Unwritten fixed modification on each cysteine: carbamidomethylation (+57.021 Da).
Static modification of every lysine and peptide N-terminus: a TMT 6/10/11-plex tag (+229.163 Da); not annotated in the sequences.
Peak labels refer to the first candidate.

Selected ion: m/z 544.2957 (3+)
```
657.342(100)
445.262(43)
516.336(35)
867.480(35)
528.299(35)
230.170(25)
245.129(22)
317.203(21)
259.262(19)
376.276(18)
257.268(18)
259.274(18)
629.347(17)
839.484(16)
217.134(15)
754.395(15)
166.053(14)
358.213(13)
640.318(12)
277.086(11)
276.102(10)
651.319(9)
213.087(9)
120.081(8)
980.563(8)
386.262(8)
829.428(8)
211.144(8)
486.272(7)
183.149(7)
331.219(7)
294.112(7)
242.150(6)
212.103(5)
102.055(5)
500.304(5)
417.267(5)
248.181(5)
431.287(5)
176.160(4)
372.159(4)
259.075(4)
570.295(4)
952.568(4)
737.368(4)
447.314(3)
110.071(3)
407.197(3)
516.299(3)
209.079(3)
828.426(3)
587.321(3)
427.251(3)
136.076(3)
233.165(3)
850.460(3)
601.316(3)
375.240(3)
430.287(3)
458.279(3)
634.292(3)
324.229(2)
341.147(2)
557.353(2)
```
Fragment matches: 657.342 = b4+; 867.480 = b6+; 528.299 = b3+; 230.170 = cleaved tag; 245.129 = PF internal; 317.203 = b1+; 629.347 = a4+; 839.484 = a6+; 217.134 = PF-CO internal; 754.395 = b5+; 166.053 = y1+; 358.213 = LPF internal; 640.318 = b4-NH3+; 277.086 = y2-NH3+; 276.102 = y2-H2O+; 651.319 = y5+; 120.081 = Imm-F; 980.563 = b7+; 386.262 = a2+; 211.144 = PL internal; 486.272 = PFLQ internal; 183.149 = PL-CO internal; 294.112 = y2+; 242.150 = LQ internal; 212.103 = PN internal; 102.055 = Imm-E; 500.304 = a3+; 952.568 = a7+; 737.368 = b5-NH3+; 407.197 = y3+; 587.321 = y5-CH4SO+; 850.460 = b6-NH3+; 634.292 = y5-NH3+; 324.229 = PLL internal; 341.147 = PNE internal
Putative IDs:
- SPNEPLLPFLQM(+15.99), 0.99
Modifications: oxidation on M12; Calculated mass: 1629.8639 Da; Precursor error: +0.8 ppm; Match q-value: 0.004; Source protein: Putative sporulation hydrolase CotR (cotR, O06996); Observed mass: 1629.865 Da

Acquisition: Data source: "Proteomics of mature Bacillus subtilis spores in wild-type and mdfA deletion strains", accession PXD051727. The sample analysed here came from Bacillus subtilis PY79. The digesting enzyme was trypsin. Acquired on Orbitrap Fusion.